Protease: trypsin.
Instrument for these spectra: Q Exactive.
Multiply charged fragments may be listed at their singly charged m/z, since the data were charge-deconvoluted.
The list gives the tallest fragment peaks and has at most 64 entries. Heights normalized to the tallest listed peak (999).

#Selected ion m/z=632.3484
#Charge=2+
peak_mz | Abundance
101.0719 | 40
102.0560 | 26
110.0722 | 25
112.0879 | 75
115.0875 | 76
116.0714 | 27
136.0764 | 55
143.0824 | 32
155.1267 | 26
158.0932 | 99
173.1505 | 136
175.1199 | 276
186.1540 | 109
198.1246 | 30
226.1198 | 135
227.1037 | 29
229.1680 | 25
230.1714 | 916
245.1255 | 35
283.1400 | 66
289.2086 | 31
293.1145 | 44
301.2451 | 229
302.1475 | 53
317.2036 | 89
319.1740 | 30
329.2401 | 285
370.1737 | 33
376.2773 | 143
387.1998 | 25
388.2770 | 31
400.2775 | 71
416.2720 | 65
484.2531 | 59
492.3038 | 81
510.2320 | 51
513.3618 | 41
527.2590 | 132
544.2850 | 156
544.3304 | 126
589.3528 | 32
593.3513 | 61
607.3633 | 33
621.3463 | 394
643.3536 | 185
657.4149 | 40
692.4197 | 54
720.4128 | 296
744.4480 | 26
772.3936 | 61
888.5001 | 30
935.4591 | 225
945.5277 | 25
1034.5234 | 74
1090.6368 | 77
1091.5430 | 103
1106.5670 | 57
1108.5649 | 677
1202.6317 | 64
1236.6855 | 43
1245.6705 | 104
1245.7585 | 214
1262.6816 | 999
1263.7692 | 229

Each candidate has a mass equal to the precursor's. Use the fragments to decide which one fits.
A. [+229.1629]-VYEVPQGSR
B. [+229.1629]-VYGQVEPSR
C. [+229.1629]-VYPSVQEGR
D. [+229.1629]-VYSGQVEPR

Choice A ([+229.1629]-VYEVPQGSR).

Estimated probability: 0.99
Interpreted peaks: Imm-Q at 101.0719; Imm-E at 102.0560; Imm-R-17 at 112.0879; Imm-Y at 136.0764; y1-17 at 158.0932; y1 at 175.1199; whole tag at 230.1714; y2-17 at 245.1255; PQG internal at 283.1400; a1 at 301.2451; y3-17 at 302.1475; y3 at 319.1740; b1 at 329.2401; PQGS internal at 370.1737; b2 at 492.3038; y5-17 at 527.2590; y5 at 544.2850; a3 at 593.3513; b3 at 621.3463; y6 at 643.3536; a4 at 692.4197; b4 at 720.4128; y7 at 772.3936; y8 at 935.4591; b6 at 945.5277